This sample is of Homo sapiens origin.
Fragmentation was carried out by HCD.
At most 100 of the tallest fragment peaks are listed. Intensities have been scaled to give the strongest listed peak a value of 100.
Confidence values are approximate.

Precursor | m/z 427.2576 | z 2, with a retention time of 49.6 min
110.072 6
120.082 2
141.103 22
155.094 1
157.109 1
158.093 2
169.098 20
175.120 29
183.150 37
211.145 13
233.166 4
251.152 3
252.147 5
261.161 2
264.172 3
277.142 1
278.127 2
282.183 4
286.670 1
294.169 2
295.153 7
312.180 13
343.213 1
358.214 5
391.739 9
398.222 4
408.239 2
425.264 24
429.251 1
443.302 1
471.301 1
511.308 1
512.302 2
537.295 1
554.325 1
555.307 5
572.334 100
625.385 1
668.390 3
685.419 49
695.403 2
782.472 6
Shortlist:
1. APIFLHR (prob. 0.99)
Modified residues: none
Precursor error: +4.3 ppm
Share of listed intensity explained: 96%
Measured neutral mass: 852.501 Da
Order not shown by the fragments: none
Assigned peaks: imm H = 110.072; imm F = 120.082; a2+ = 141.103; y1-H2O+ = 157.109; y1-NH3+ = 158.093; b2+ = 169.098; y1+ = 175.120; internal PI-CO = 183.150; internal PI = 211.145; internal IF-CO = 233.166; internal LH = 251.152; internal IF = 261.161; b3-H2O+ = 264.172; b3+ = 282.183; y4++ = 286.670; y2-H2O+ = 294.169; y2-NH3+ = 295.153; y2+ = 312.180; y5++ = 343.213; internal PIF = 358.214; y6++ = 391.739; internal FLH = 398.222; y3-NH3+ = 408.239; y3+ = 425.264; b4+ = 429.251; internal PIFL = 471.301; internal IFLH = 511.308; y4-H2O+ = 554.325; y4-NH3+ = 555.307; y4+ = 572.334; y5-NH3+ = 668.390; y5+ = 685.419; y6+ = 782.472